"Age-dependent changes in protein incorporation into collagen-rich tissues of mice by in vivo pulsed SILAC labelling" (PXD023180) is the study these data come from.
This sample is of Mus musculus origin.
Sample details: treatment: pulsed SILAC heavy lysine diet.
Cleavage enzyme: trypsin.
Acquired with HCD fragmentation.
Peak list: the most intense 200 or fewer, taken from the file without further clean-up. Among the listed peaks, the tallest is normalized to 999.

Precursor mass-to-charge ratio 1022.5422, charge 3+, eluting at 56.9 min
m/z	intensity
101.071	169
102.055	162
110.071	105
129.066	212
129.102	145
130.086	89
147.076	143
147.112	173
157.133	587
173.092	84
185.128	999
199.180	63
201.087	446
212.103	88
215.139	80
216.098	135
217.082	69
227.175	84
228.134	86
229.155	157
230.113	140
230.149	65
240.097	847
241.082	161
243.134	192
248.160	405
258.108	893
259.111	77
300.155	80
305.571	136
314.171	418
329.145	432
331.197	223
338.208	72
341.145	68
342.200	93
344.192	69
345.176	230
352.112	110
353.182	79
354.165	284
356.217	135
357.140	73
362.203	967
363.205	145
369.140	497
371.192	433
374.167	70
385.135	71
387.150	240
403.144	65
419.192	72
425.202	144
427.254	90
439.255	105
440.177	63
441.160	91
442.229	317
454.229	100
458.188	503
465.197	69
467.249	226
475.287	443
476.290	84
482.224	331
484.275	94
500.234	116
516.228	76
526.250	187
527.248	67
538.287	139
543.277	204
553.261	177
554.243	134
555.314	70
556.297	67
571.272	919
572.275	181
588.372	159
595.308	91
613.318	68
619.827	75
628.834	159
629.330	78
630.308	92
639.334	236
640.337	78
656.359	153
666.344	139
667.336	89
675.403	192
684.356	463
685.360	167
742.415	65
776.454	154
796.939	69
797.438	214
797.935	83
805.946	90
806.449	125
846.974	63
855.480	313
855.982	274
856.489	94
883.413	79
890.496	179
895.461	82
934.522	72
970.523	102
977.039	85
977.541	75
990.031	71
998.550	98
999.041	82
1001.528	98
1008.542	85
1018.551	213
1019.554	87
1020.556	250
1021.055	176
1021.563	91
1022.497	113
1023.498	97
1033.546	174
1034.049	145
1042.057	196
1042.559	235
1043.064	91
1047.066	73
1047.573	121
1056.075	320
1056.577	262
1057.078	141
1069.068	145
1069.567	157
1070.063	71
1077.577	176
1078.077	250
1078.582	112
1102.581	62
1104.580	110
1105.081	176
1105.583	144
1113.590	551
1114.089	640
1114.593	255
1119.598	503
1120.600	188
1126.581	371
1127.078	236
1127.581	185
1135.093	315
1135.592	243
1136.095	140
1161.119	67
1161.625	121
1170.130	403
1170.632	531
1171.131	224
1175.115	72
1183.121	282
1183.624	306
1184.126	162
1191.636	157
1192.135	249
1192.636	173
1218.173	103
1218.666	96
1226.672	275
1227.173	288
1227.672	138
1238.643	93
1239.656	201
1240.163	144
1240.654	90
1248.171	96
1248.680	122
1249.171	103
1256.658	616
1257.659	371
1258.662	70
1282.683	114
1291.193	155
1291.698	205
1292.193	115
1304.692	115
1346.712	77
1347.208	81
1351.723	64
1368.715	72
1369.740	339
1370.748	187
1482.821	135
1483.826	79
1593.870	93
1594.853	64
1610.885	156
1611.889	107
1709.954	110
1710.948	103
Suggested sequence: IAEQELLDASER[Deamidated]VQLLHTQNTSLINTK
Certainty: good, 90%
Could also be: -
Modifications: citrullination on R12; Elemental formula: C131H221N37O47; Precursor mass error: +0.2 ppm; Bond coverage: 24 of 26; Neutral mass: 3064.605 Da; Order not fixed by the main ion series: I1-A2, E11-R12
Annotated peaks: 101.071 is imm(Q); 102.055 is imm(E); 110.071 is imm(H); 129.102 is y1-H2O; 130.086 is y1-NH3; 147.112 is y1; 157.133 is a2; 173.092 is y3-NH3 2+; 185.128 is b2; 199.180 is int. LL-CO; 201.087 is int. AE; 212.103 is int. TQ-H2O; 215.139 is int. EL-CO; 216.098 is int. NT; 217.082 is int. SE; 227.175 is int. LL; 228.134 is int. VQ; 230.113 is int. TQ; 230.149 is y2-H2O; 240.097 is int. EQ-H2O; 243.134 is int. EL; 248.160 is y2; 258.108 is int. EQ; 259.111 is int. EQ isotope; 300.155 is int. LDA; 314.171 is b3; 329.145 is int. AEQ; 338.208 is y6 2+; 342.200 is int. LLD; 344.192 is y3-H2O; 345.176 is y3-NH3; 353.182 is int. QEL-H2O; 356.217 is int. ELL; 362.203 is y3; 363.205 is y3 isotope; 369.140 is int. EQE-H2O; 371.192 is int. QEL; 374.167 is int. SER[Deamidated]; 387.150 is int. EQE; 403.144 is int. DASE; 425.202 is b4-NH3; 442.229 is b4; 458.188 is int. AEQE; 475.287 is y4; 476.290 is y4 isotope; 484.275 is int. QELL; 500.234 is int. EQEL; 543.277 is a5; 553.261 is b5-H2O; 554.243 is b5-NH3; 571.272 is b5; 572.275 is b5 isotope; 588.372 is y5; 619.827 is y11-H2O 2+; 628.834 is y11 2+; 656.359 is a6; 666.344 is b6-H2O; 675.403 is y6; 684.356 is b6; 685.360 is b6 isotope; 776.454 is y7; 796.939 is y14-H2O 2+; 797.438 is b7; 805.946 is y14 2+; 806.449 is y14 2+ isotope; 846.974 is y15-NH3 2+; 855.480 is y15 2+; 855.982 is y15 2+ isotope; 856.489 is y15 2+ 2nd isotope; 890.496 is y8; 990.031 is y17-NH3 2+; 998.550 is y17 2+; 1001.528 is y9-NH3; 1018.551 is y9; 1019.554 is y9 isotope; 1033.546 is y18-NH3 2+; 1034.049 is y18-NH3 2+ isotope; 1042.057 is y18 2+; 1042.559 is y18 2+ isotope; 1043.064 is y18 2+ 2nd isotope; 1069.068 is y19-NH3 2+; 1069.567 is y19-NH3 2+ isotope; 1070.063 is y19-NH3 2+ 2nd isotope; 1077.577 is y19 2+; 1078.077 is y19 2+ isotope; 1078.582 is y19 2+ 2nd isotope; 1102.581 is y10-NH3; 1119.598 is y10; 1120.600 is y10 isotope; 1126.581 is y20-NH3 2+; 1127.078 is y20-NH3 2+ isotope; 1127.581 is y20-NH3 2+ 2nd isotope; 1135.093 is y20 2+; 1135.592 is y20 2+ isotope; 1136.095 is y20 2+ 2nd isotope; 1183.121 is y21-NH3 2+; 1183.624 is y21-NH3 2+ isotope; 1184.126 is y21-NH3 2+ 2nd isotope; 1191.636 is y21 2+; 1192.135 is y21 2+ isotope; 1192.636 is y21 2+ 2nd isotope; 1238.643 is y11-H2O; 1248.171 is y22 2+; 1248.680 is y22 2+ isotope; 1256.658 is y11; 1257.659 is y11 isotope; 1258.662 is y11 2nd isotope; 1351.723 is y12-H2O; 1369.740 is y12; 1370.748 is y12 isotope; 1482.821 is y13; 1483.826 is y13 isotope; 1593.870 is y14-NH3; 1610.885 is y14; 1611.889 is y14 isotope; 1709.954 is y15; 1710.948 is y15 isotope